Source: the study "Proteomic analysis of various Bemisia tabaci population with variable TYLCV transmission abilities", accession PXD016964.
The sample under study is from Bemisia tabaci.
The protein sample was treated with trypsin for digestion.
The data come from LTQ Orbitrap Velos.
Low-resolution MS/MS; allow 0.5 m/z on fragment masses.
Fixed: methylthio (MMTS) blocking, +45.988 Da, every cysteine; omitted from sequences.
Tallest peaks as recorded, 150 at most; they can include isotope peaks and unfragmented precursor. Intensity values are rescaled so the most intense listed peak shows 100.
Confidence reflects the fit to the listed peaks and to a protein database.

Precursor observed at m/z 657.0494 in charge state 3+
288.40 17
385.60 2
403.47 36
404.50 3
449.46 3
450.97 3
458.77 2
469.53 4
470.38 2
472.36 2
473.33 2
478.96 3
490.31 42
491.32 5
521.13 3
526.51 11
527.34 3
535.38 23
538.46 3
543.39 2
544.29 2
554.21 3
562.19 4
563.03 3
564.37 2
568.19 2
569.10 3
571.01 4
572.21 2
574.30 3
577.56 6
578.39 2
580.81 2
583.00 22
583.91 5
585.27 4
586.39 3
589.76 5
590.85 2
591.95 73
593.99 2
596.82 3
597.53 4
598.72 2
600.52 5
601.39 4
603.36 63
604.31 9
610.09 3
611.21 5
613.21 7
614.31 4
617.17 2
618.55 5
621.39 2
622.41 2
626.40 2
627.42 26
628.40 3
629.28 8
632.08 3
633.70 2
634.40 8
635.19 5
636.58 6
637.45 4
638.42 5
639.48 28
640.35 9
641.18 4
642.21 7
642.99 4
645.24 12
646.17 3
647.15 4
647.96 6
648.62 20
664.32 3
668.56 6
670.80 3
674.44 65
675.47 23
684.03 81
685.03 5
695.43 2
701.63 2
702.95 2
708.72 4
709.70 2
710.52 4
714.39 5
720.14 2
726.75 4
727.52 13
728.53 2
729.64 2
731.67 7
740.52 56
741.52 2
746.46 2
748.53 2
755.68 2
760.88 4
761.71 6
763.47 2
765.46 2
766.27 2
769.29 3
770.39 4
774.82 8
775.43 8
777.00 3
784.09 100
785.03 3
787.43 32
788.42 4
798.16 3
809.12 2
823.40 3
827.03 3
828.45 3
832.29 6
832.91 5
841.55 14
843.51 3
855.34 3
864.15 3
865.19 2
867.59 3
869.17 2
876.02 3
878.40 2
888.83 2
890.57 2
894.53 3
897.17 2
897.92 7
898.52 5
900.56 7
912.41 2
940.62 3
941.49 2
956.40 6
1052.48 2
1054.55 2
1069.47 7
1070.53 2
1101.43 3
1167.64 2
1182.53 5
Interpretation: QNTEKLELLILAISDLR [secure]
Molecular formula: C87H153N23O28
Theoretical neutral mass: 1968.1255 Da
Precursor mass error: +0.4 ppm
Bonds covered: 9 of 16
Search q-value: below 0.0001
Protein match: Uncharacterized protein (BEMITA_LOCUS969, A0A9P0C078)
Organism: Bemisia tabaci
Peaks accounted for: 288.40: y2 | 403.47: y3 | 490.31: y4 | 603.36: y5 | 674.44: y6 | 787.43: y7 | 900.56: y8 | 714.39: b6 | 843.51: b7 | 535.38: b9^2+ | 591.95: b10^2+ | 648.62: b11^2+ | 684.03: b12^2+ | 740.52: b13^2+ | 784.09: b14^2+ | 841.55: b15^2+ | 526.51: b9-H2O^2+ | 583.00: b10-H2O^2+ | 639.48: b11-H2O^2+ | 775.43: b14-H2O^2+ or b14-NH3^2+ | 404.50: y3 isotope | 491.32: y4 isotope | 604.31: y5 isotope | 675.47: y6 isotope | 788.42: y7 isotope